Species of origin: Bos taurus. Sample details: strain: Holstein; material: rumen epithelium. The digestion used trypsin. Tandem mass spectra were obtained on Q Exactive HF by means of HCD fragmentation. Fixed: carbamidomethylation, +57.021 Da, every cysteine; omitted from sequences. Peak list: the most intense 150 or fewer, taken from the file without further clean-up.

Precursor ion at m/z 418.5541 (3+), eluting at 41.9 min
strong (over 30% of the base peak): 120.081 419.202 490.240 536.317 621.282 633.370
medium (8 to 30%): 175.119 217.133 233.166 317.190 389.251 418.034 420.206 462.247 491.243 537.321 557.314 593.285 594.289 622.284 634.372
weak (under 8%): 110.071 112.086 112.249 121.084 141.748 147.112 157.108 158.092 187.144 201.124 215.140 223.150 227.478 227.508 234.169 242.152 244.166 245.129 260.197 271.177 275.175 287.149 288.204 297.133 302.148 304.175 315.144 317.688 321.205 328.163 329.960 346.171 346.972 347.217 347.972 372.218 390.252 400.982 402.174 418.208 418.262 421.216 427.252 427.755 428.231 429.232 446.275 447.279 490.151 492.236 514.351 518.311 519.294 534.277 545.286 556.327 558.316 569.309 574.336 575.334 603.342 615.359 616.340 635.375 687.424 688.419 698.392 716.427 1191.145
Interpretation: RFDAMPFTLR [very high]
Calculated mass: 1252.6387 Da
Share of listed intensity explained: 63%
Cleavages seen: 7 of 9
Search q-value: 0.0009
Order taken from the database: R1-F2, D3-A4
Peaks accounted for: 112.086 R-NH3 immonium, 120.081 F immonium, 121.084 F immonium M+1, 157.108 y1-H2O+, 158.092 y1-NH3+, 175.119 y1+, 187.144 int(TL-CO), 215.140 int(TL), 217.133 int(PF-CO), 245.129 int(PF), 271.177 y2-NH3+, 287.149 b2-NH3+, 288.204 y2+, 304.175 b2+, 317.190 y5++, 317.688 y5++ M+1, 389.251 y3+, 390.252 y3+ M+1, 402.174 b3-NH3+, 462.247 a4+, 490.240 b4+, 491.243 b4+ M+1, 518.311 y4-H2O+, 519.294 y4-NH3+, 536.317 y4+, 537.321 y4+ M+1, 593.285 a5+, 594.289 a5+ M+1, 615.359 y5-H2O+, 616.340 y5-NH3+, 621.282 b5+, 622.284 b5+ M+1, 633.370 y5+, 634.372 y5+ M+1, 635.375 y5+ M+2